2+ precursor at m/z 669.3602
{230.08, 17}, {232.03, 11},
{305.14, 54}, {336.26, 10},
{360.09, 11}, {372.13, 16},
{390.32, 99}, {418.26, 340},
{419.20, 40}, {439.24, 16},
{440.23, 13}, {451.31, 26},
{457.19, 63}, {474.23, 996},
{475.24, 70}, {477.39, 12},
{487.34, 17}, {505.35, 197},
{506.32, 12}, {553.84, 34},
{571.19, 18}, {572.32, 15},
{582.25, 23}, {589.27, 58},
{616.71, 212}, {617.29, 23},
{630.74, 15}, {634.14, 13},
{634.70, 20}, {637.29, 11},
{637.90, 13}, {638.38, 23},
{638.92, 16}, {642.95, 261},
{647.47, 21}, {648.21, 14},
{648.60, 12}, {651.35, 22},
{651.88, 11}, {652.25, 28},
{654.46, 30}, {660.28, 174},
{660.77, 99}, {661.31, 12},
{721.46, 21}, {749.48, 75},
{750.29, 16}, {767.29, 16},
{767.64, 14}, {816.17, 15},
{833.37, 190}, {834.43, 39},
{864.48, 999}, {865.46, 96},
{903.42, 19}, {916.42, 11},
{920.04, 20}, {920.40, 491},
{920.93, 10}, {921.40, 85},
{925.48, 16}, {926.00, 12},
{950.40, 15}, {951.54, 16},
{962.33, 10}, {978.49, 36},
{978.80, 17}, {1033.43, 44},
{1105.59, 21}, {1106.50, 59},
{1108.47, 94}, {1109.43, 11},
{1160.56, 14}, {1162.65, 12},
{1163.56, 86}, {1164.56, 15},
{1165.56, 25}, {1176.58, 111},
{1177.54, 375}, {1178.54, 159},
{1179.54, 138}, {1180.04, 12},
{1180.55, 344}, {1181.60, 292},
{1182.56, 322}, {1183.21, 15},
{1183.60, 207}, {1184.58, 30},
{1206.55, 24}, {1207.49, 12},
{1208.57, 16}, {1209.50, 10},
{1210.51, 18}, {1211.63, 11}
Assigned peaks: 474.23 y4, 589.27 y5 +D, 833.37 y7 +PF, 920.40 y8 +S, 418.26 b1 +(tmtpro)-I, 505.35 b2 +S, 749.48 b4 +PF, 864.48 b5 +D, 978.49 b6 +N, 1106.50 b7 +Q, 1163.56 b8 +G, 457.19 y4-17, 390.32 a1, 721.46 a4, 660.28 prec-18^2, 419.20 b1 iso1, 475.24 y4 iso1, 506.32 b2 iso1, 750.29 b4 iso1, 834.43 y7 iso1, 865.46 b5 iso1, 1164.56 b8 iso1
Proposed peptides: {"(tmtpro)-ISPFDNQGR": 0.99}
Chemical formula: C52[13C]7H93N15[15N]2O18; Matched intensity: 53%; Source protein: Peptide chain release factor 2 (prfB, A0ABY3WTM0); Location: 203-211; Taxon: Streptomyces formicae; Neutral mass: 1336.706 Da; Residues whose order the peaks leave open: P3-F4

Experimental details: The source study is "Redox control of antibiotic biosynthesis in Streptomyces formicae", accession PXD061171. Species: Streptomyces formicae. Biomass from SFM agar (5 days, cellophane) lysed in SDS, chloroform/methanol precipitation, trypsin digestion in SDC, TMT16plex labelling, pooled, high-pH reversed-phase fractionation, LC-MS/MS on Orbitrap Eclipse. Recorded for this sample: material: whole-cell biomass; medium: SFM agar; time: 5 days growth. Enzymatic digestion was performed using trypsin. Instrument: Orbitrap Eclipse (fragmentation by CID). Low-resolution MS/MS; allow 0.5 m/z on fragment masses.